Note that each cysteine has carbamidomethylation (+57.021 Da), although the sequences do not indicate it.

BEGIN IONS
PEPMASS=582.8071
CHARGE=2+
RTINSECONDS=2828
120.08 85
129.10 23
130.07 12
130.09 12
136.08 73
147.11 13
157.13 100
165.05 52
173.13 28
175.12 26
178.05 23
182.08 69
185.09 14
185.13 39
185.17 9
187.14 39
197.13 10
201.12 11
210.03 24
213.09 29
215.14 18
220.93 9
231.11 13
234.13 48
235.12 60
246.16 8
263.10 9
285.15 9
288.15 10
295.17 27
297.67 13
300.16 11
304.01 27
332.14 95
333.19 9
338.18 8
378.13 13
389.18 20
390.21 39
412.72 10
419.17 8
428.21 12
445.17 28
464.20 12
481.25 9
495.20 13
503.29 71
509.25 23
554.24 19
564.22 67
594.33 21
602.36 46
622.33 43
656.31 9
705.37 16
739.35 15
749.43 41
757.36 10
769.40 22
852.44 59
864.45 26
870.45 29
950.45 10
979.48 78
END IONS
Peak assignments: 182.08 y1; 295.17 y2; 201.12 b2; 338.18 b3; 509.25 b5; 622.33 b6; 769.40 b7; 870.45 b8; 852.44 b8-H2O; 173.13 a2; 481.25 a5; 594.33 a6; 285.15 int(NGI); 120.08 immonium F; 136.08 immonium Y
Candidate sequences: {"LSHNGIFTLY": "99%"}
Chemical formula: C55H81N13O15
Calculated monoisotopic mass: 1163.5975 Da
Share of listed intensity explained: 28%
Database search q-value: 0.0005
Species: Homo sapiens
Precursor neutral mass: 1163.600 Da
Specificity: one end was not made by the enzyme
Order not fixed by the main ion series: L1-S2, N4-G5

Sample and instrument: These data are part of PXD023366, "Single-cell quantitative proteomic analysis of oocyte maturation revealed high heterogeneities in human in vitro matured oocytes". Species of origin: Homo sapiens. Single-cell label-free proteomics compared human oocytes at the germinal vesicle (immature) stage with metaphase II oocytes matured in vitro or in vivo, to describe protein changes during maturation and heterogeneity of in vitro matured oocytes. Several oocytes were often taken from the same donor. Conditions of this sample: material: oocyte (single cell); time: metaphase II; treatment: in vitro maturation. Digestion of the proteins employed trypsin. Setup: Q Exactive HF, HCD.